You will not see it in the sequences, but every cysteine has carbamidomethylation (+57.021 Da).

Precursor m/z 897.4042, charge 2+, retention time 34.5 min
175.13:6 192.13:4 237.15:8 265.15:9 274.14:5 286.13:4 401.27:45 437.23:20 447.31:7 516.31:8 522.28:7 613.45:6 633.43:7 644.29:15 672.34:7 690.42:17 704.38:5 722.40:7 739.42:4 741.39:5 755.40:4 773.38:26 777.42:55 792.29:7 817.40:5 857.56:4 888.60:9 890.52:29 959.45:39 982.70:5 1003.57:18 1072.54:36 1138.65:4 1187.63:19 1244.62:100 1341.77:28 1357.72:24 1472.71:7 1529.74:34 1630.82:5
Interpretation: YTGDIGDLWEQDPER
Reliability: secure, 99%
Lower-ranked matches: nothing close
PTMs: none
Formula: C78H112N20O29
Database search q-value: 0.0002
Neutral mass: 1792.794 Da
Residues whose order the peaks leave open: G3-D4, P13-E14
Fragment ions:
- 175.13: y1 +R
- 401.27: y3 +PE
- 516.31: y4 +D
- 644.29: y5 +Q
- 773.38: y6 +E
- 959.45: y7 +W
- 1072.54: y8 +L
- 1187.63: y9 +D
- 1244.62: y10 +G
- 1357.72: y11 +I
- 1529.74: y13 +GD
- 1630.82: y14 +T
- 265.15: b2 +YT
- 437.23: b4 +GD
- 722.40: b7 +IGD
- 286.13: y2-H2O
- 755.40: y6-H2O
- 704.38: b7-H2O
- 817.40: b8-H2O
- 1003.57: b9-H2O
- 237.15: a2
- 522.28: a5
- 888.60: precursor-H2O^2

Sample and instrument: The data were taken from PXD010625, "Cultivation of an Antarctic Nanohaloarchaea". Sample conditions: run type: fraction series; organism: Candidatus Nanohaloarchaeum antarcticus with Halorubrum lacusprofundi (enrichment co-culture); material: cells (whole cell protein extract); extract: SDS-PAGE gel slice, in-gel trypsin digest; fraction: gel slice 95-175 kDa. Digested with trypsin. The instrument in this experiment was Orbitrap Fusion Lumos. Fragment tolerance: 0.5 m/z.